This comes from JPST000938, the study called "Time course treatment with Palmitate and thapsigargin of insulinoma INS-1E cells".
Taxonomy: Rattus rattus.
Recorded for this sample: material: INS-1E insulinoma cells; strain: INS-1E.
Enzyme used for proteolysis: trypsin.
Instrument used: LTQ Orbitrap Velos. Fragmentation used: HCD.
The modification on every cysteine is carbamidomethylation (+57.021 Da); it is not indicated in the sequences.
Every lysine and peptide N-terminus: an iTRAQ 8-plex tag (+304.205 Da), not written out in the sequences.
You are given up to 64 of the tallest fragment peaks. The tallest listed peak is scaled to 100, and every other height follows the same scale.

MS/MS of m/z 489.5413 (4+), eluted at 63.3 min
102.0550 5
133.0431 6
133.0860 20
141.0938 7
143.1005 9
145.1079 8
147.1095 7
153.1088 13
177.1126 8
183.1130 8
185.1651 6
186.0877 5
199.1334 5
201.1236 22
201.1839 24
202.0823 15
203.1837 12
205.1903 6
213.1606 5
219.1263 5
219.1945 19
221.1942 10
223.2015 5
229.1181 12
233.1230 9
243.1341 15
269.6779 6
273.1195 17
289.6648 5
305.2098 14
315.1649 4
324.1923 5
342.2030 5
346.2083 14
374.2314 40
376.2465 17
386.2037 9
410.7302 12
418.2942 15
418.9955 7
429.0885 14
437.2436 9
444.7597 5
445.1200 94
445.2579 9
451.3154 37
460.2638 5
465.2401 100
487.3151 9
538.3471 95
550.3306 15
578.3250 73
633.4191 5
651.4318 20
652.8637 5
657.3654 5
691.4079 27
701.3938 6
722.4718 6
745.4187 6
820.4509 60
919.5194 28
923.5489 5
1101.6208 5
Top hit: CIIEVLSNALSK, very high
Mods: only the fixed ones | Theoretical neutral mass: 1954.1383 Da | Error: -1.1 ppm | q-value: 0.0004 | Measured neutral mass: 1954.136 Da
Marked peaks: 102.0550 = immonium E, 133.0431 = immonium C(cam), 183.1130 = int LS-H2O, 185.1651 = int VL-CO, 186.0877 = int NA, 201.1236 = int LS, 202.0823 = int SN, 213.1606 = int VL, 229.1181 = int EV, 243.1341 = int IE, 269.6779 = y2++, 273.1195 = int SNA, 305.2098 = tag ion, 315.1649 = int LSN, 324.1923 = int IEV-H2O, 342.2030 = int IEV, 386.2037 = int LSNA, 437.2436 = a1, 451.3154 = y1, 465.2401 = b1, 538.3471 = y2, 550.3306 = a2, 578.3250 = b2, 633.4191 = y3-H2O, 651.4318 = y3, 691.4079 = b3, 722.4718 = y4, 820.4509 = b4, 919.5194 = b5, 923.5489 = y6, 1101.6208 = b7-H2O